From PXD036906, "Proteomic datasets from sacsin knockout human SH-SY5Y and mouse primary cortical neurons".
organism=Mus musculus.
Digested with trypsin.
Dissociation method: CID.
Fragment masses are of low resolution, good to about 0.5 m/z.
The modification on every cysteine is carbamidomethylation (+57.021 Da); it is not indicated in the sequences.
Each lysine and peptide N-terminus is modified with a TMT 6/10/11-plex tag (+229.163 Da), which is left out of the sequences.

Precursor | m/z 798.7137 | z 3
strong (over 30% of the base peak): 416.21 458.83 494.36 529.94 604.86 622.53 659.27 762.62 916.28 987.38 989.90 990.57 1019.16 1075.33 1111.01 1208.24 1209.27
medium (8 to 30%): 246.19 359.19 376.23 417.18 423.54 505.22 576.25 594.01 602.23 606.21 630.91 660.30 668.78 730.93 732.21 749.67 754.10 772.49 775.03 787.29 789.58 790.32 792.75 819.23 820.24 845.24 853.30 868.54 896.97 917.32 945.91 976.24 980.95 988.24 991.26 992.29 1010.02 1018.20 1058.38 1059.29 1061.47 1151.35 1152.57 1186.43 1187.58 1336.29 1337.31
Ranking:
* SWASALAAAQGCGDCGWGLAR (confidence 99%)
Elemental formula: C99[13C]4H157N30[15N]O31S2
Monoisotopic mass: 2393.1208 Da
Mass error: -0.6 ppm
Bonds covered: 15 of 20
Species: Mus musculus
Residues the ladder does not order: S1-A5, G13-D14
Ion assignments: 359.19: y_3; 416.21: y_4; 602.23: y_5; 659.27: y_6; 819.23: y_7; 991.26: y_9; 1151.35: y_10; 576.25: y_10^2; 1208.24: y_11; 604.86: y_11^2; 1336.29: y_12; 668.78: y_12^2; 775.03: y_15^2; 732.21: b_5; 845.24: b_6; 916.28: b_7; 987.38: b_8; 1058.38: b_9; 1186.43: b_10; 622.53: b_11^2; 868.54: b_15^2; 896.97: b_16^2; 989.90: b_17^2; 1018.20: b_18^2; 1075.33: b_19^2; 1111.01: b_20^2; 980.95: b_17-18^2; 792.75: prec-18^3; 417.18: y_4 isotope; 660.30: y_6 isotope; 820.24: y_7 isotope; 917.32: b_7 isotope; 988.24: b_8 isotope; 992.29: y_9 isotope; 1059.29: b_9 isotope